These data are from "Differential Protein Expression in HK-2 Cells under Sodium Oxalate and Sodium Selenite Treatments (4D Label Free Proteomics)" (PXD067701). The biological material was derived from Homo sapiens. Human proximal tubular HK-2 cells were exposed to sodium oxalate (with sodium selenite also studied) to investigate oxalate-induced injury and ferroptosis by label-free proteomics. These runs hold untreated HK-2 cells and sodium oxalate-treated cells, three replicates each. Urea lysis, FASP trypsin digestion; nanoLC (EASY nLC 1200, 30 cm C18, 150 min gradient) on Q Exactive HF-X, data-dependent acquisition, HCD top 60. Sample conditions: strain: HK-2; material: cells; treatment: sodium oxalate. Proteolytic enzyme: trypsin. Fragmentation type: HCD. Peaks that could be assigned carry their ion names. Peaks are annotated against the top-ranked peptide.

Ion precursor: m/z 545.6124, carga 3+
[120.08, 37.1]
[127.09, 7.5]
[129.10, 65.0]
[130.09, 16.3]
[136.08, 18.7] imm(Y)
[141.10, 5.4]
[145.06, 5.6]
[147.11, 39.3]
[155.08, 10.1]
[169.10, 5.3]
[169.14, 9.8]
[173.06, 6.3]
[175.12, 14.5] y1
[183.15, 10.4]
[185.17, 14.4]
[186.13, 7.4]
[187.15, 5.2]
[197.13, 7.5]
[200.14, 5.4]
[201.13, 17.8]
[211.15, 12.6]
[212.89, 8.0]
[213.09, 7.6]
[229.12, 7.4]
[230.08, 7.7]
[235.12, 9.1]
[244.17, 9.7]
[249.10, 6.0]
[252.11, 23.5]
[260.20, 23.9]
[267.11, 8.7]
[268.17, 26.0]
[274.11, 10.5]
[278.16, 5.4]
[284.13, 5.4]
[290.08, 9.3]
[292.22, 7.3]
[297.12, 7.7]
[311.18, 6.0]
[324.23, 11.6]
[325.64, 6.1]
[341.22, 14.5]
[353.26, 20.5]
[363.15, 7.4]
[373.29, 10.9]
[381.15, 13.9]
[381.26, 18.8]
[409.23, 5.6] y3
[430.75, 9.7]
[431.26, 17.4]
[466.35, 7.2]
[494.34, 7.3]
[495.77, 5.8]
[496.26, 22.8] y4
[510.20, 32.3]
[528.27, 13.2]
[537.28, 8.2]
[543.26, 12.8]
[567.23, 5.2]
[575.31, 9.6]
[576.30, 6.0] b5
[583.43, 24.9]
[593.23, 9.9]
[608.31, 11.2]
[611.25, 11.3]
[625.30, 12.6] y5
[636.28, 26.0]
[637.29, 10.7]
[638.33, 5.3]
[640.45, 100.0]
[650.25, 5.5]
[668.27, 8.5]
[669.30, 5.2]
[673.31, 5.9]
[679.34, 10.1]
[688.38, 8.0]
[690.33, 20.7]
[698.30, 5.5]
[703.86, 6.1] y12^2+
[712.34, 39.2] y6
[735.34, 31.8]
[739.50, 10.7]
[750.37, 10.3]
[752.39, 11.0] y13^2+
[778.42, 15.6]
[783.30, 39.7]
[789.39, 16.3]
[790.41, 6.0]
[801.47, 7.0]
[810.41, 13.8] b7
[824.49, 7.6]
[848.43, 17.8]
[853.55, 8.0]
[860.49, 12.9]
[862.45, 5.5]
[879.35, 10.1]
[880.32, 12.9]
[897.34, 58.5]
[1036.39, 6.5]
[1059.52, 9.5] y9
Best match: MPPHIYAISESAYR
Confidence in the match: fairly high, 90%
Alternative assignments: n/a
PTMs: none; Mass error: +14.1 ppm; Explained intensity: 11%; Source protein: Myosin-10 (MYH10, P35580); Position in protein: 150-163; Protein's organism: Homo sapiens; Specificity: one end was not made by the enzyme